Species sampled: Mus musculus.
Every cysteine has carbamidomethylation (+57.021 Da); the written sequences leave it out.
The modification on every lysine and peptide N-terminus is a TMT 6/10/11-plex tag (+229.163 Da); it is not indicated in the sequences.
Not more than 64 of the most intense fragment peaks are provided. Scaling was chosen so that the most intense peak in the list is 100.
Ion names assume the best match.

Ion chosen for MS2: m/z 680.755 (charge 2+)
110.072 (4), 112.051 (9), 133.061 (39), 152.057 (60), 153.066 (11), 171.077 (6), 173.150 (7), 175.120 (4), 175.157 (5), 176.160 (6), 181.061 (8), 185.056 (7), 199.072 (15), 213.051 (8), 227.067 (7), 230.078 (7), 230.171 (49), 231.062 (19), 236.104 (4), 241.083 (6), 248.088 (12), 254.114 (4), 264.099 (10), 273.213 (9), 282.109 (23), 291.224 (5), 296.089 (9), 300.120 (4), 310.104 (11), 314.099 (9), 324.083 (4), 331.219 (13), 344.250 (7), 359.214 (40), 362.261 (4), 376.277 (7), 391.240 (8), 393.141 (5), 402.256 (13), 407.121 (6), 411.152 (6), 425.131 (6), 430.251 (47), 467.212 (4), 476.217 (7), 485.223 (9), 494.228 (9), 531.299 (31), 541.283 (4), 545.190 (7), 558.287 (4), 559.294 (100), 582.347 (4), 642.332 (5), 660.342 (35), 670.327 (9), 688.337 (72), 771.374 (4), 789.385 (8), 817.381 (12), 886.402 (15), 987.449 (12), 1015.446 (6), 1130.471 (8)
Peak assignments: 133.061 is y1+ +N; 248.088 is y2+ +D; 359.214 is b1+ +E; 430.251 is b2+ +A; 559.294 is b3+ +E; 688.337 is b4+ +E; 817.381 is b5+ +E; 230.078 is y2-H2O+; 231.062 is y2-NH3+; 541.283 is b3-H2O+; 670.327 is b4-H2O+; 886.402 is b6-H3PO4+; 1015.446 is b7-H3PO4+; 1130.471 is b8-H3PO4+; 331.219 is a1+; 402.256 is a2+; 531.299 is a3+; 660.342 is a4+; 789.385 is a5+; 230.171 is cleaved tag
Sequence: EAEEES(ph)EDN (high, 99%)
Chemical formula: C47[13C]4H79N11[15N]O29P
Matched intensity: 59%
Bond coverage: 7 of 8
Source protein: Eukaryotic translation initiation factor 4 gamma 3 (Eif4g3, Q80XI3)
Protein's organism: Mus musculus
Precursor neutral mass: 1359.495 Da